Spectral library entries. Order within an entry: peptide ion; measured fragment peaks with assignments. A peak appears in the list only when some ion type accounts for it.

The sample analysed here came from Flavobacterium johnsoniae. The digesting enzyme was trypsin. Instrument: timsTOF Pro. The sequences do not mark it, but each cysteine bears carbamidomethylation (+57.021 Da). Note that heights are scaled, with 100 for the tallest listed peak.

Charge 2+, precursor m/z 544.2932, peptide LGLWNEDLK
260.1980 8 y(2)
272.1760 3 internal LW-CO
300.1710 4 internal LW
375.2210 6 y(3)
459.2490 8 y(7)²⁺
479.2390 6 y(8)-NH3²⁺
504.2690 13 y(4)
567.2870 3 b(5)-NH3
601.2860 13 y(5)-NH3
618.3080 93 y(5)
787.3680 3 y(6)-NH3
804.3870 100 y(6)
828.4020 3 b(7)
917.4780 11 y(7)
957.4770 9 y(8)-NH3
974.4900 67 y(8)
Match probability: 99%

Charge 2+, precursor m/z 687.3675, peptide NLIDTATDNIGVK
303.2030 8 y(3)
341.2160 28 b(3)
456.2520 7 b(4)
530.3260 11 y(5)
564.8030 11 y(11)-H2O²⁺
645.3560 12 y(6)
746.4030 34 y(7)
817.4420 30 y(8)
918.5020 32 y(9)
1015.5220 6 y(10)-H2O
1033.5190 100 y(10)
1146.6021 53 y(11)
Match probability: 99%